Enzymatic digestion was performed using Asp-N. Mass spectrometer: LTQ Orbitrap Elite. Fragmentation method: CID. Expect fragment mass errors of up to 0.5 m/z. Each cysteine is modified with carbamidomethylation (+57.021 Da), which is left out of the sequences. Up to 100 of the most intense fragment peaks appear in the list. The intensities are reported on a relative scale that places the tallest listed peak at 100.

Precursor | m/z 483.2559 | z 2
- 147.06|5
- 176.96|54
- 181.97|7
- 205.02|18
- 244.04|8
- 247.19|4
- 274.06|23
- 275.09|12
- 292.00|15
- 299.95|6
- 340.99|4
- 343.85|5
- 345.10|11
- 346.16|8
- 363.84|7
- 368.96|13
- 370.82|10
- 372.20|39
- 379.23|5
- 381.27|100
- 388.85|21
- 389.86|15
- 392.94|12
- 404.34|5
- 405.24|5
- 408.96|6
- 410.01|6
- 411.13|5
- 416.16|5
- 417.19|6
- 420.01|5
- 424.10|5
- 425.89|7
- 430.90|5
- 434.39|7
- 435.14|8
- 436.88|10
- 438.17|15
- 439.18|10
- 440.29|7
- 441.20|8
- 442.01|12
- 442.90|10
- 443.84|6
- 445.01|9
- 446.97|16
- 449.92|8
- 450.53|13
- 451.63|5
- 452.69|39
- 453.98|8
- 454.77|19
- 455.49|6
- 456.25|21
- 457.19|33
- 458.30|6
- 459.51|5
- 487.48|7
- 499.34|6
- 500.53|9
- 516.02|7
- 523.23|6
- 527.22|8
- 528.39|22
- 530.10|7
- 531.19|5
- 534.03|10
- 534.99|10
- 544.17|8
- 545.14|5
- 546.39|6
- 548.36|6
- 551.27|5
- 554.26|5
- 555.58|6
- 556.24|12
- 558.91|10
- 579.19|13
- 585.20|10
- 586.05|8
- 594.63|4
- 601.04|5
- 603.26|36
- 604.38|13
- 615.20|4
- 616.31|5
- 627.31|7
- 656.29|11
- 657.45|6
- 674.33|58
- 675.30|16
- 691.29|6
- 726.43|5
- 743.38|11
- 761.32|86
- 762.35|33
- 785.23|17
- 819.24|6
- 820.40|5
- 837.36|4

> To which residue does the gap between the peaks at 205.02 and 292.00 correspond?
The interval measures 86.98 and matches serine (S), residue mass 87.03.

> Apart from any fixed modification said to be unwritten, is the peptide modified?
No, none to report.

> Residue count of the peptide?
9 residues.

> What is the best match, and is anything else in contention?
1) GFSAEQAKK (confidence 99%)

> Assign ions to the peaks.
147.06 is y1, 176.96 is a2, 205.02 is b2, 274.06 is b3-H2O, 292.00 is b3, 345.10 is b4-H2O, 346.16 is y3, 381.27 is y7++, 454.77 is y8++, 457.19 is y4-NH3, 458.30 is y4-NH3 isotope, 603.26 is y5, 604.38 is y5 isotope, 656.29 is y6-H2O, 657.45 is y6-H2O isotope, 674.33 is y6, 675.30 is y6 isotope, 691.29 is b7, 743.38 is y7-H2O, 761.32 is y7, 762.35 is y7 isotope, 819.24 is b8